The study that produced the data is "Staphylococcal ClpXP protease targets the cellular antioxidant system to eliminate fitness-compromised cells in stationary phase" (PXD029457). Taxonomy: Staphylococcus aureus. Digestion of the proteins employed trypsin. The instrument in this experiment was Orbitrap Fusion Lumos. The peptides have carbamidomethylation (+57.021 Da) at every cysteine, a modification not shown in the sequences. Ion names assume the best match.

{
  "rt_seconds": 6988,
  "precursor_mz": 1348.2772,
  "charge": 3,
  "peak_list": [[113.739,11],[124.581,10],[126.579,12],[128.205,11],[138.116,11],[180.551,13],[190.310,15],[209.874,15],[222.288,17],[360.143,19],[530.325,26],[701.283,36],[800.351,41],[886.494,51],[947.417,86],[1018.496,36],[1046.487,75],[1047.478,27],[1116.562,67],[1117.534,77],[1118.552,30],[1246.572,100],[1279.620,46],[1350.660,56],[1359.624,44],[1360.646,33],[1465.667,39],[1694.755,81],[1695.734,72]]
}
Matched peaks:
530.325,y4
701.283,b6
800.351,b7
886.494,y7
947.417,b8
1018.496,a9
1046.487,b9
1116.562,y9
1117.534,b10
1246.572,b11
1279.620,y10
1350.660,y11
1465.667,y12
1694.755,y14
Interpretation: DRGDQEVFVAELQEM[Oxidation]QETQVDNDAYDDNEIEIIR [0.90]
Modified residues: oxidation on M15
Calculated mass: 4041.8022 Da
Matched intensity: 71%
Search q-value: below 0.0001
Measured neutral mass: 4041.810 Da
Order not fixed by the main ion series: D1-E6, L12-V20, D21-N22, N28-I30, E31-R34